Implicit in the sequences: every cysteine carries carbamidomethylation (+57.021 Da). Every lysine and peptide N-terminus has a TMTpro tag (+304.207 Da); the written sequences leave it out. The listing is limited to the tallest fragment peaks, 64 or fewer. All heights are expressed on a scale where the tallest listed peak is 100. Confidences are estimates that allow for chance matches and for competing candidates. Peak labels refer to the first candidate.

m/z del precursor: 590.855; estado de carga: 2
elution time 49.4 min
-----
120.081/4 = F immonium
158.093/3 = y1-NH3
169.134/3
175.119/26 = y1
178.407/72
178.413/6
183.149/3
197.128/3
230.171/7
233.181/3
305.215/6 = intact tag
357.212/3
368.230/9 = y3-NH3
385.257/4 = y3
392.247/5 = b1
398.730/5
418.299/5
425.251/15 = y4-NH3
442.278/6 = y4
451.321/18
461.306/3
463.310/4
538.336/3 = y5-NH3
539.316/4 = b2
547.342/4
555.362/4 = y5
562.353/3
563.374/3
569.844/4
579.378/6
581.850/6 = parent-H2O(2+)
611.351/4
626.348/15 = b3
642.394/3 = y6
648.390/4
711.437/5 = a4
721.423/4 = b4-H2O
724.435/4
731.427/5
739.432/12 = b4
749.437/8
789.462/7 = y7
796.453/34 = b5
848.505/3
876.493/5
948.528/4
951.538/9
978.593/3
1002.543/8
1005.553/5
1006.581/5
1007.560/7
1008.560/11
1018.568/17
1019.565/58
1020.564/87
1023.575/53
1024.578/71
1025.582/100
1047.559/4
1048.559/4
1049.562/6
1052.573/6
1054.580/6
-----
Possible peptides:
  SFSLGPLR [99%]
Mods: only the fixed ones; Chemical formula: C48[13C]7H90N12[15N]2O14; Calculated monoisotopic mass: 1179.6936 Da; Intensity explained: 21%; Protein match: Interferon-induced protein with tetratricopeptide repeats 5 (IFIT5, Q13325); Taxon: Homo sapiens

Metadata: The sample is from Homo sapiens. Sample conditions: strain: HCT116; material: cell lysate; extract: soluble fraction after 48-58 °C heat gradient; multiplexed treatments: water control, O-acetyl-ADP-ribose, ADP-ribose, nicotinamide, NAD, AMP (1 mM each). The enzyme used for digestion was trypsin. Measured on Orbitrap Fusion Lumos (HCD).